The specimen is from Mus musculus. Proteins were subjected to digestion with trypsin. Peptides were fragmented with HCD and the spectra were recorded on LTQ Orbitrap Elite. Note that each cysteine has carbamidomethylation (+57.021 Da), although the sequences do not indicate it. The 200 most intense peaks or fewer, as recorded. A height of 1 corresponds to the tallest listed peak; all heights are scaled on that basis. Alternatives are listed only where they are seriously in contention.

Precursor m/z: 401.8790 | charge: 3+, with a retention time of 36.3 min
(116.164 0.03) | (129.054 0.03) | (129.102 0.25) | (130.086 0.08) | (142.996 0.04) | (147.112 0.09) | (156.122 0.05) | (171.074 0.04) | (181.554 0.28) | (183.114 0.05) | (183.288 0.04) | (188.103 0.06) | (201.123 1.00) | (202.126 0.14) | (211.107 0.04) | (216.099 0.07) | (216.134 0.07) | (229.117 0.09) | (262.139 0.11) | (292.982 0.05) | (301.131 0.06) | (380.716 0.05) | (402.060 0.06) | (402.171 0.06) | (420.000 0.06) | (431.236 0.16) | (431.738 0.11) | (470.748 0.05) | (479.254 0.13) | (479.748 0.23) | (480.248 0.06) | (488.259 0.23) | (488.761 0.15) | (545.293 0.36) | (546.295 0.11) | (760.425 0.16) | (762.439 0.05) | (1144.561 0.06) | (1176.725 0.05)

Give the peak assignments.
y1 at 147.112; y2 at 262.139; y5 at 545.293; y7 at 760.425; y7²⁺ at 380.716; y8²⁺ at 431.236; y9²⁺ at 488.259; b2 at 229.117; y1-H2O at 129.102; y1-NH3 at 130.086; y9-H2O²⁺ at 479.254; y9-NH3²⁺ at 479.748; b2-H2O at 211.107; a2 at 201.123; internal-NT-CO at 188.103; internal-NT at 216.099; internal-SK at 216.134; a2 13C at 202.126; y8²⁺ 13C at 431.738; y9-NH3²⁺ 13C at 480.248; y9²⁺ 13C at 488.761; y5 13C at 546.295

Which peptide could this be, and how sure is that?
1. DLNTSKPSVDK | very strong

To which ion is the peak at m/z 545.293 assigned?
m/z 545.293 is identified as y5, representing the last 5 residues (PSVDK), charge 1+.

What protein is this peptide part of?
E3 ubiquitin-protein ligase RNF213 (Rnf213, E9Q555), residues 192 to 202.

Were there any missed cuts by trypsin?
None were missed.